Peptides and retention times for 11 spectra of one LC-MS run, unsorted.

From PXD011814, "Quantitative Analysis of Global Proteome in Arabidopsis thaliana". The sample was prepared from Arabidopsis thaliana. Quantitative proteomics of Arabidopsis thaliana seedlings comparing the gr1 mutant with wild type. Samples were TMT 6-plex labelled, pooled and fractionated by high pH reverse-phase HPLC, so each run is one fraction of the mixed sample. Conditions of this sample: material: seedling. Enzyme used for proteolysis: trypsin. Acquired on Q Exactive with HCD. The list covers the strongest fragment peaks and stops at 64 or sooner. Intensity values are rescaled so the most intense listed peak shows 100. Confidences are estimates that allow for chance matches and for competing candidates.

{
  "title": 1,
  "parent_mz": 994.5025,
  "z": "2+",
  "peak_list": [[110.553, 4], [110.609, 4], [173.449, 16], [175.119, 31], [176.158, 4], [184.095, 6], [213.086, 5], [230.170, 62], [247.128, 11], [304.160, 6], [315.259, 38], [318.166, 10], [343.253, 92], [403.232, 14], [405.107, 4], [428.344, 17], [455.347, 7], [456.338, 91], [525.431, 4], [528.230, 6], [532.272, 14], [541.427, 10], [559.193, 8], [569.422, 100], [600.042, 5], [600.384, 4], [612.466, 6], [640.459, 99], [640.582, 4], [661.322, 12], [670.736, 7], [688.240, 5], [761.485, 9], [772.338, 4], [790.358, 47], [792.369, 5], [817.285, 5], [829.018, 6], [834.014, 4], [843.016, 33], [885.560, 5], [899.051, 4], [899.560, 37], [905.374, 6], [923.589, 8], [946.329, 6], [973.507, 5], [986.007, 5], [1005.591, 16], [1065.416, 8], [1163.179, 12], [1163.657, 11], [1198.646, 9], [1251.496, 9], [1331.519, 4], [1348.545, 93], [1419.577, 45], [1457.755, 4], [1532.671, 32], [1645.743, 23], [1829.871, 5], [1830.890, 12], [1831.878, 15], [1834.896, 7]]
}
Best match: (+229.16)-LILAPWC(+57.02)DEEEVER (secure, 99%)
Fragment matches: 569.422 b3, 640.459 b4, 1348.545 y10, 343.253 b1, 456.338 b2, 230.170 whole tag, 790.358 y6, 1419.577 y11, 315.259 a1, 1532.671 y12, 175.119 y1, 1645.743 y13, 428.344 a2, 403.232 y3, 532.272 y4, 661.322 y5, 541.427 a3, 1198.646 b8, 1251.496 y9, 1065.416 y8, 559.193 int. PWC(+57.02)D, 923.589 b6, 612.466 a4, 905.374 y7, 304.160 y2, 817.285 int. PWC(+57.02)DEE, 688.240 int. PWC(+57.02)DE, 1331.519 y10-NH3, 772.338 y6-H2O, 405.107 int. C(+57.02)DE
Recorded at 33.1 min

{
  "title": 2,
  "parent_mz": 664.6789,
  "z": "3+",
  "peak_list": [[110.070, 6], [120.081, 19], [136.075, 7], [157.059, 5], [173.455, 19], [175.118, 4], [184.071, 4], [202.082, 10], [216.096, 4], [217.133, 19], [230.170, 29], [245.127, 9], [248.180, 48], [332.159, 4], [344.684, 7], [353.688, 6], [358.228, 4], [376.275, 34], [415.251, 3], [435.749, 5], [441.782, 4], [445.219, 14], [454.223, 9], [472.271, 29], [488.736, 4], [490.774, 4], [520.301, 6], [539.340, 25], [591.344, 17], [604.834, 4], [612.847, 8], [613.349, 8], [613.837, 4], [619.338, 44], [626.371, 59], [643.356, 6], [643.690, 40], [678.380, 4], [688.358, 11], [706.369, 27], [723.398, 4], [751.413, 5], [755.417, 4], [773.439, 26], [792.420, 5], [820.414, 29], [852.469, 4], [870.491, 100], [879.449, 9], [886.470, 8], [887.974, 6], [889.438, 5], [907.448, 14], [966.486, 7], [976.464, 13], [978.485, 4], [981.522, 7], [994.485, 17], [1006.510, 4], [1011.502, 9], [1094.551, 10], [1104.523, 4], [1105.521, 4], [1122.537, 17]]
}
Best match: (+229.16)-GAGGFSNSSQPFSYK(+229.16) (secure, 99%)
Fragment matches: 870.491 y5, 626.371 y3, 619.338 b5, 376.275 y1, 472.271 b4, 820.414 b7, 230.170 whole tag, 706.369 b6, 773.439 y4, 539.340 y2, 217.133 int. PF-CO, 120.081 Imm-F, 591.344 a5, 1122.537 b10, 994.485 b9, 907.448 b8, 976.464 b9-H2O, 688.358 b6-H2O, 202.082 int. SN, 879.449 a8, 245.127 int. PF, 981.522 y6-NH3, 136.075 Imm-Y, 966.486 a9, 889.438 b8-H2O, 792.420 a7, 435.749 y5++, 490.774 y6-H2O++, 358.228 b2, 678.380 a6, 1105.521 b10-H2O M+1, 1104.523 b10-H2O, 332.159 int. PFS, 216.096 int. SQ, 184.071 int. SN-H2O, 415.251 b3
Recorded at 24.0 min

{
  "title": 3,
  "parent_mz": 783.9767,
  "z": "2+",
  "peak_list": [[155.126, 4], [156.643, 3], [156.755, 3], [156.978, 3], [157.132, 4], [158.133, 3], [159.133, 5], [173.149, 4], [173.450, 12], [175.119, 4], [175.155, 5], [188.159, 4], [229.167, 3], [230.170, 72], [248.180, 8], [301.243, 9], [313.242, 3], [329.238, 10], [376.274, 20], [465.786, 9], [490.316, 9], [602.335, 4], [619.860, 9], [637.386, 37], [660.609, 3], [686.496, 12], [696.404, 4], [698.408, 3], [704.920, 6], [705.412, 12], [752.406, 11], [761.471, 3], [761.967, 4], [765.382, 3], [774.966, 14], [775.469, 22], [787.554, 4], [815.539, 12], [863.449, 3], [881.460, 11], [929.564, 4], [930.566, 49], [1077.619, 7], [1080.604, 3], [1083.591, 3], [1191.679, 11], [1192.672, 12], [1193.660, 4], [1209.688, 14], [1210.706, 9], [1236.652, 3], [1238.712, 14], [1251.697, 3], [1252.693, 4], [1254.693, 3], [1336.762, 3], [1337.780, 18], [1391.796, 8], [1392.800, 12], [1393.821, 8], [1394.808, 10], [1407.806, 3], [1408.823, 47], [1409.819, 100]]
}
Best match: (+229.16)-VK(+229.16)EDFNK(+229.16) (secure, 99%)
Fragment matches: 230.170 whole tag, 930.566 b4, 637.386 y3, 775.469 p-NH3++, 376.274 y1, 774.966 p-H2O++, 1238.712 y6, 686.496 b2, 815.539 b3, 1192.672 b6 M+1, 881.460 y5, 1191.679 b6, 752.406 y4, 329.238 b1, 301.243 a1, 465.786 b4++, 619.860 y6++, 490.316 y2, 602.335 int. K(+229.16)ED, 863.449 y5-H2O
Recorded at 18.4 min

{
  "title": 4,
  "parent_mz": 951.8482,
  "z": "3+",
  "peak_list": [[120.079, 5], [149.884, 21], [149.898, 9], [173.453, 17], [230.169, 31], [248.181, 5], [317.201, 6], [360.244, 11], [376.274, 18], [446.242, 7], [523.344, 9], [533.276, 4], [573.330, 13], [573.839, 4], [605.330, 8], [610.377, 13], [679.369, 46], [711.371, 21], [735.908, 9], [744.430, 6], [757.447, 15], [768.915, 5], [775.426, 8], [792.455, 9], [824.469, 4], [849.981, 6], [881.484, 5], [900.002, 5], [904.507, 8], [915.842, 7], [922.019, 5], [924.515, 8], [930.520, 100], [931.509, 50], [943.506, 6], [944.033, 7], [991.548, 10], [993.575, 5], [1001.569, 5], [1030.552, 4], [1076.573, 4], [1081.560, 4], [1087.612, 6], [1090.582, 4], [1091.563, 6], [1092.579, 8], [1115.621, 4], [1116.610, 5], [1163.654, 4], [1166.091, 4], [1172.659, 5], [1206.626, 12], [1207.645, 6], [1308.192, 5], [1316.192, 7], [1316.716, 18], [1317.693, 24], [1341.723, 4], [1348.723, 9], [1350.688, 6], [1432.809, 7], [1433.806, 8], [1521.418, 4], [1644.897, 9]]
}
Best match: (+229.16)-SESM(+15.99)ATK(+229.16)PDLLNTSFFSFK(+229.16) (secure, 99%)
Fragment matches: 930.520 p-CH4SO+++, 230.169 whole tag, 711.371 b9++, 376.274 y1, 757.447 y4, 610.377 y3, 1206.626 y8, 991.548 y6, 1644.897 y12, 523.344 y2, 605.330 b7++, 1092.579 y7, 904.507 y5, 1433.806 y10 M+1, 1432.809 y10, 446.242 b2, 317.201 b1, 1087.612 y15++, 1001.569 y13++, 881.484 b12++, 120.079 Imm-F, 533.276 b3, 824.469 b11++, 1166.091 b17++
Recorded at 32.9 min

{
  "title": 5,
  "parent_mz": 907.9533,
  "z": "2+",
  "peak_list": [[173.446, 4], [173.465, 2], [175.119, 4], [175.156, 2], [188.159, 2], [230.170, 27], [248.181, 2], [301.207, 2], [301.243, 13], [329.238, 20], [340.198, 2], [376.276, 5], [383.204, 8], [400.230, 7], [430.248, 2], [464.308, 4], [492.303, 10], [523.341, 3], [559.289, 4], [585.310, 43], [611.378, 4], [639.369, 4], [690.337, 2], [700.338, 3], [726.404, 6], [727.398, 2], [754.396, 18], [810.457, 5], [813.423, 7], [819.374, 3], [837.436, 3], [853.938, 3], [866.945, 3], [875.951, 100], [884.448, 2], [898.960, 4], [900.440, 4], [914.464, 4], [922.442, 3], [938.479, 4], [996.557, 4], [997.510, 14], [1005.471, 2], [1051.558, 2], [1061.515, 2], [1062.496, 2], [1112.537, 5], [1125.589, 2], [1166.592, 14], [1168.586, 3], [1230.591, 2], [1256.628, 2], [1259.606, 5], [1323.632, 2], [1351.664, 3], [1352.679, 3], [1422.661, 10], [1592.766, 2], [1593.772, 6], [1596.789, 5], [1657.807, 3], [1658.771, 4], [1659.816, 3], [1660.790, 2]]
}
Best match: (+229.16)-VYFDM(+15.99)TIDGQPAGR (secure, 99%)
Fragment matches: 875.951 p-CH4SO++, 585.310 y6, 230.170 whole tag, 329.238 b1, 754.396 b4, 997.510 y10-CH4SO, 1166.592 b8-CH4SO, 301.243 a1, 492.303 b2, 1422.661 y13-CH4SO, 383.204 y4-NH3, 813.423 y8, 400.230 y4, 726.404 a4, 1112.537 y11-CH4SO, 1259.606 y12-CH4SO, 464.308 a2, 175.119 y1, 611.378 a3, 639.369 b3, 938.479 b6-CH4SO, 914.464 y9, 837.436 b5-CH4SO, 700.338 y7, 1351.664 b10-CH4SO, 1230.591 b8, 1061.515 y10
Recorded at 25.3 min

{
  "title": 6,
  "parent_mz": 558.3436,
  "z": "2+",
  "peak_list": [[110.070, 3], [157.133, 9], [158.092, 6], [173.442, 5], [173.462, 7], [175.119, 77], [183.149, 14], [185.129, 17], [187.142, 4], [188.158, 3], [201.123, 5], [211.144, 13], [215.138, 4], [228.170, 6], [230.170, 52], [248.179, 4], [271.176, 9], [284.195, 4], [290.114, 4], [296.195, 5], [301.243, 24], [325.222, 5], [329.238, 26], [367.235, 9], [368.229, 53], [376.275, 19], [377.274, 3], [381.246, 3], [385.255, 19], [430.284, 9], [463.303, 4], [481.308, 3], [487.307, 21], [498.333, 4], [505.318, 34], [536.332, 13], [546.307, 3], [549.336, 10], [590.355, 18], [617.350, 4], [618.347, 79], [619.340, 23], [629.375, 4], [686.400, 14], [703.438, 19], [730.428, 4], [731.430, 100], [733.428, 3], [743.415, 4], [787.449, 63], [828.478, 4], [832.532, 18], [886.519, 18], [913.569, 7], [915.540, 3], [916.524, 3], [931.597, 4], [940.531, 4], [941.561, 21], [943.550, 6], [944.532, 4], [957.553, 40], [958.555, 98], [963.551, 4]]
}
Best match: (+229.16)-VTGMIPLR (secure, 99%)
Fragment matches: 731.430 b5, 618.347 b4, 175.119 y1, 787.449 y7, 368.229 y3-NH3, 230.170 whole tag, 329.238 b1, 301.243 a1, 941.561 b7, 487.307 b3, 385.255 y3, 703.438 a5, 590.355 a4, 183.149 int. IP-CO, 686.400 y6, 211.144 int. IP, 549.336 p-H2O++, 430.284 b2, 271.176 y2-NH3, 913.569 a7, 158.092 y1-NH3, 498.333 y4, 828.478 b6, 290.114 int. TGM, 629.375 y5, 481.308 y4-NH3
Recorded at 25.6 min

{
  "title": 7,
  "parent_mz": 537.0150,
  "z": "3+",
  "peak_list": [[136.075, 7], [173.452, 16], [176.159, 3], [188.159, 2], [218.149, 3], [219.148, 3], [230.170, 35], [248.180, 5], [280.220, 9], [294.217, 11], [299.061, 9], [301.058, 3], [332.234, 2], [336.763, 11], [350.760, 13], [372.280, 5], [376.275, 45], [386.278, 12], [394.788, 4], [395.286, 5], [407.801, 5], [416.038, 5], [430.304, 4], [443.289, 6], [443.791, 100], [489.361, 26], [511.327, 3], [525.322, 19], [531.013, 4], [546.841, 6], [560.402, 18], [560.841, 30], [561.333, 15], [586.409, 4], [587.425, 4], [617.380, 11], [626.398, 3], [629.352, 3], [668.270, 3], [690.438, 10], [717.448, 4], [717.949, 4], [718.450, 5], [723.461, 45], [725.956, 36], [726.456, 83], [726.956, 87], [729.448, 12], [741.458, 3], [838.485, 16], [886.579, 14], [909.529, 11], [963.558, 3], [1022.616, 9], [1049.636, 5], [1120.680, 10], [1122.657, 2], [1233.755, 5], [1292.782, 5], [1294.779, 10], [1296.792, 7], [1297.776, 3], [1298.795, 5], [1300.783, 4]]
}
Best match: (+229.16)-K(+229.16)LADYAIK(+229.16) (secure, 99%)
Fragment matches: 443.791 b4++, 723.461 y4, 376.275 y1, 230.170 whole tag, 560.841 b6++, 489.361 y2, 525.322 b5++, 560.402 y3, 838.485 y5, 886.579 b4, 350.760 b2++, 386.278 b3++, 617.380 b7++, 909.529 y6, 294.217 b1++, 1120.680 b6, 1022.616 y7, 136.075 Imm-Y, 1233.755 b7, 1049.636 b5, 587.425 b1, 531.013 p-H2O+++
Recorded at 22.4 min

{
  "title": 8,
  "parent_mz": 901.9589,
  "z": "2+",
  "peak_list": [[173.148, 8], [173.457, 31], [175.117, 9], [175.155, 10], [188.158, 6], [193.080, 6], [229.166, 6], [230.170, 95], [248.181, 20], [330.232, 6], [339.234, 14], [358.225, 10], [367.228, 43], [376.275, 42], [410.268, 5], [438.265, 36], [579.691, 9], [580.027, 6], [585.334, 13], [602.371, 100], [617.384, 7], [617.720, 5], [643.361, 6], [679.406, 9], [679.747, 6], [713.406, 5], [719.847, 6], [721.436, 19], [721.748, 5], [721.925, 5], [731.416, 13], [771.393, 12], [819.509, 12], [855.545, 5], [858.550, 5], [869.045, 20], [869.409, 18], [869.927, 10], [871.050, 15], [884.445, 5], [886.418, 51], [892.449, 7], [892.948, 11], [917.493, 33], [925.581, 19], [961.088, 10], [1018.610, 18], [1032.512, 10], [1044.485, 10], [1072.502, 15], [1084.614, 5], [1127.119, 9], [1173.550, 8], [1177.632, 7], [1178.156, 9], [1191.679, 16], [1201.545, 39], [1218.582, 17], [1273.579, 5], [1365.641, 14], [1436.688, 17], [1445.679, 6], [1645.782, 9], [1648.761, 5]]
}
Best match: (+229.16)-HAFGEDWEPEK(+229.16) (secure, 99%)
Fragment matches: 602.371 y3, 230.170 whole tag, 886.418 b6, 367.228 b1, 376.275 y1, 1201.545 b8, 438.265 b2, 917.493 y5, 1218.582 y8, 1436.688 y10, 1072.502 b7, 1365.641 y9, 339.234 a1, 731.416 y4, 585.334 b3, 771.393 b5, 892.948 p-H2O++, 1032.512 y6, 1173.550 a8, 410.268 a2, 713.406 y4-H2O
Recorded at 22.4 min

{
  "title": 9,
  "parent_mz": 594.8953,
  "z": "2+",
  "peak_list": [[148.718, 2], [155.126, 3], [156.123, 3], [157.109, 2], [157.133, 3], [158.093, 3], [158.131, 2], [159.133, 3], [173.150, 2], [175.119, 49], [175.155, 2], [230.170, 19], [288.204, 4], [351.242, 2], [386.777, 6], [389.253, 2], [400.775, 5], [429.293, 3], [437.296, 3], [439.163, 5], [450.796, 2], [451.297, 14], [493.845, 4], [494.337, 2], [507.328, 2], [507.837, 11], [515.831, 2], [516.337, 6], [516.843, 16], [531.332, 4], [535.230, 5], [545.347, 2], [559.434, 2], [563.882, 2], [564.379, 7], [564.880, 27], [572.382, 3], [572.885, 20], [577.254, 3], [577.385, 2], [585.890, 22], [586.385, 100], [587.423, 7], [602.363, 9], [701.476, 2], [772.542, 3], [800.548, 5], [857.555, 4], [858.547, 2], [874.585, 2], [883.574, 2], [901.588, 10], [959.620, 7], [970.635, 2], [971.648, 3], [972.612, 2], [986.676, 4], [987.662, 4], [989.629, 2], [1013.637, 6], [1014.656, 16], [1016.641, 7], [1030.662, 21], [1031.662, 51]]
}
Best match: (+229.16)-K(+229.16)GGVTLR (secure, 99%)
Fragment matches: 586.385 p-NH3++, 175.119 y1, 585.890 p-H2O++, 230.170 whole tag, 1014.656 b6, 451.297 b5++, 507.837 b6++, 901.588 b5, 602.363 y6, 587.423 b1, 400.775 b4++, 800.548 b4, 986.676 a6, 288.204 y2, 772.542 a4, 158.093 y1-NH3, 701.476 b3, 559.434 a1, 389.253 y3, 883.574 b5-H2O, 157.109 y1-H2O, 545.347 y5
Recorded at 14.0 min

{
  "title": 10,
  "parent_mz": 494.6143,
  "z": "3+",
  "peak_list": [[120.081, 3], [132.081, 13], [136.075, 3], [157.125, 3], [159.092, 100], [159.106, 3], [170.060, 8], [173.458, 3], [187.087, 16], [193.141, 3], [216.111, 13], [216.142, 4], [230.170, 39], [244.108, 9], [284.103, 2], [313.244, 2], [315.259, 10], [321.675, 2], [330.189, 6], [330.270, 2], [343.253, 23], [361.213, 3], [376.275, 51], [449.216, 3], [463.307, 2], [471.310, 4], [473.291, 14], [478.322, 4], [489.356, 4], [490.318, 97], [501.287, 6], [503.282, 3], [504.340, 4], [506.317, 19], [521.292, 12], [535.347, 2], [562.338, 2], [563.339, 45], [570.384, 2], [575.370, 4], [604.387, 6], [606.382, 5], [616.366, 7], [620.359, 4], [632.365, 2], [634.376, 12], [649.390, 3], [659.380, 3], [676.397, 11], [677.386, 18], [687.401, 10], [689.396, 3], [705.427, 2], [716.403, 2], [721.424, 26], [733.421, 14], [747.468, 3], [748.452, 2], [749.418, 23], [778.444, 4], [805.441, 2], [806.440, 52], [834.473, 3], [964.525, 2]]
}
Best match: (+229.16)-LYGWGWNK(+229.16) (secure, 99%)
Fragment matches: 159.092 Imm-W, 490.318 y2, 806.440 b5, 376.275 y1, 563.339 b3, 230.170 whole tag, 721.424 a4, 749.418 b4, 343.253 b1, 506.317 b2, 733.421 y4, 473.291 y2-NH3, 216.111 int. GW-CO, 676.397 y3, 315.259 a1, 244.108 int. GW, 330.189 y3-NH3++, 778.444 a5, 478.322 a2, 136.075 Imm-Y, 535.347 a3
Recorded at 31.9 min

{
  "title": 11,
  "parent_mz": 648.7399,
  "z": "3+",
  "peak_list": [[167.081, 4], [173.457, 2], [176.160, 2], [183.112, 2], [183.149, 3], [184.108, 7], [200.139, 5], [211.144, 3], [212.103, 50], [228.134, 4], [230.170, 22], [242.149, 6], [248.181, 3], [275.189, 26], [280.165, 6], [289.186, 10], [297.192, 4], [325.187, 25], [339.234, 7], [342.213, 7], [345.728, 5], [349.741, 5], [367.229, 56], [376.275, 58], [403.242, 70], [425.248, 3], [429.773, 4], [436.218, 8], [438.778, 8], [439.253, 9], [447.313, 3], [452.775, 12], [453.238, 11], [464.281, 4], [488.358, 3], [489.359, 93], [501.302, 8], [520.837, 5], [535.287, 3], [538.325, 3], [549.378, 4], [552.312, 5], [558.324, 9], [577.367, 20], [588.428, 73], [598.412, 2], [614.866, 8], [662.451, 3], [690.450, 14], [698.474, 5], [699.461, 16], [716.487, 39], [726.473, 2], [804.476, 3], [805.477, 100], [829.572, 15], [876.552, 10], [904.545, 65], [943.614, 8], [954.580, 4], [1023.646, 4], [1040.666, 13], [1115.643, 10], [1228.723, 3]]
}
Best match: (+229.16)-HPLIDVPNLQVIK(+229.16) (secure, 99%)
Fragment matches: 805.477 b5, 489.359 y2, 588.428 y3, 403.242 b5++, 904.545 b6, 376.275 y1, 367.229 b1, 212.103 int. PN, 716.487 y4, 325.187 int. PNL, 230.170 whole tag, 577.367 b3, 699.461 y4-NH3, 829.572 y5, 690.450 b4, 1040.666 y7, 452.775 b6++, 876.552 a6, 1115.643 b8, 289.186 b3++, 558.324 b8++, 439.253 int. PLID, 943.614 y6, 501.302 b7++, 614.866 b9++, 339.234 a1, 184.108 int. PN-CO, 242.149 int. LQ, 698.474 y4-H2O, 520.837 y7++, 345.728 b4++, 552.312 int. PNLQV, 200.139 int. NL-CO, 228.134 int. NL, 1023.646 y7-NH3, 464.281 b2, 1228.723 b9, 183.149 int. PL-CO, 538.325 int. PLIDV, 662.451 a4, 211.144 int. PL
Recorded at 28.9 min